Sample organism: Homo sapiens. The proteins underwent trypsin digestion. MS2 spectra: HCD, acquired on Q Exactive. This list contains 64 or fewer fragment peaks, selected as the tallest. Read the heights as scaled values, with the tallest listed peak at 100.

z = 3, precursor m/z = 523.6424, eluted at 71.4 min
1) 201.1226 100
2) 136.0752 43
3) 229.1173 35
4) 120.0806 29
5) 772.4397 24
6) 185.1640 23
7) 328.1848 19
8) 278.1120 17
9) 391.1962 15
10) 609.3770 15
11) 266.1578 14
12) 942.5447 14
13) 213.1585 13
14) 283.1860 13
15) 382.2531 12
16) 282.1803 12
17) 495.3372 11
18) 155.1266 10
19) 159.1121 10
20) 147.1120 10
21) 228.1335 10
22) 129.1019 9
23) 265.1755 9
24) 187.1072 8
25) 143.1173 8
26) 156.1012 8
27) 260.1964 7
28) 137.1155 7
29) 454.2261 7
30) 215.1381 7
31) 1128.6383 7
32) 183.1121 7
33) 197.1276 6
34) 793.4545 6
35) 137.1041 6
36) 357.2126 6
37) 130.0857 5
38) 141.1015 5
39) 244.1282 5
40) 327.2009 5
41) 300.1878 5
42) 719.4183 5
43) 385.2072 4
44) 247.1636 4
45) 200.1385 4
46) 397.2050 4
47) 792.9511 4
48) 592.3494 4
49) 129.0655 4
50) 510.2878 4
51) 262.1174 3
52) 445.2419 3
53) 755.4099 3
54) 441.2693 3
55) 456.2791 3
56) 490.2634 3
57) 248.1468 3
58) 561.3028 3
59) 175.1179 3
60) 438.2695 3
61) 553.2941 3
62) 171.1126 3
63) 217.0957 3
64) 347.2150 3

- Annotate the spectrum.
  y1 = 155.1266, y2 = 283.1860, y3 = 382.2531, y4 = 495.3372, y5 = 609.3770, y6 = 772.4397, y8 = 942.5447, y10 = 1128.6383, b2 = 229.1173, b3 = 328.1848, b4 = 441.2693, y1-18 = 137.1155, y2-18 = 265.1755, y2-17 = 266.1578, y5-17 = 592.3494, y6-17 = 755.4099, b5-18 = 510.2878, a2 = 201.1226, a3 = 300.1878, int GI-28 = 143.1173, int SV-28 = 159.1121, int GI = 171.1126, int IV-28 = 185.1640, int SV = 187.1072, int NL-28 = 200.1385, int IV = 213.1585, int NL = 228.1335, int SVG = 244.1282, int YN = 278.1120, int NLV = 327.2009, int ISVG = 357.2126, int IYN = 391.1962, int YNLV = 490.2634, Imm-Y = 136.0752

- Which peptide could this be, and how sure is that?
  DIVISVGIYNLVQK(+8) (0.99)

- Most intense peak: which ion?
  m/z: 201.1226 | Ion: a2 | Description: the first 2 residues (DI), charge 1+, minus CO

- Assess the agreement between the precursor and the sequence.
  The error is -0.7 ppm relative to the theoretical m/z of 523.6428.

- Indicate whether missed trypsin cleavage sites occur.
  No site was missed.